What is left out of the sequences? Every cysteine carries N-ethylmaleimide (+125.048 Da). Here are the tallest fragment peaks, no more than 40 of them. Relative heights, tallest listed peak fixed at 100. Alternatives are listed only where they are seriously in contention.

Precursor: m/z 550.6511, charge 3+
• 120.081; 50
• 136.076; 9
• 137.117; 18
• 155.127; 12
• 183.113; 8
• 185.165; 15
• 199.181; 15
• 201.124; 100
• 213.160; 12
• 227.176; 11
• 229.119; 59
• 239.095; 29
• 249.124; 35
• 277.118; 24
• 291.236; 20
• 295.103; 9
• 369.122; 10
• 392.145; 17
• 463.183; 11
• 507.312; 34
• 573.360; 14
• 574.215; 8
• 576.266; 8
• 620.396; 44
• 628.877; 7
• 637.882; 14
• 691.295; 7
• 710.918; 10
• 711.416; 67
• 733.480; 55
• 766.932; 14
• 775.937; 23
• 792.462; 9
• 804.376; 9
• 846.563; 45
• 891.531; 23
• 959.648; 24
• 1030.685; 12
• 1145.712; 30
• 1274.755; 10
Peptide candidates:
* TPFTTQQLLSLEK[+8.0142]K[+8.0142] (0.70)
Observed mass: 1648.931 Da
Peak assignments:
y1: 155.13
y2: 291.24
y5: 620.40
y6: 733.48
y7: 846.56
y1-H2O: 137.12
immonium F: 120.08

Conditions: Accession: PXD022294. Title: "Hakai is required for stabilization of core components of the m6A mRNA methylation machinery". The biological source of the sample is Drosophila melanogaster. Conditions of this sample: strain: S2R+; material: cells; silac mix: Hakai knockdown (heavy) vs lacZ control knockdown (light), forward. Digest: trypsin. Spectra were acquired by HCD fragmentation; the instrument was Q Exactive Plus.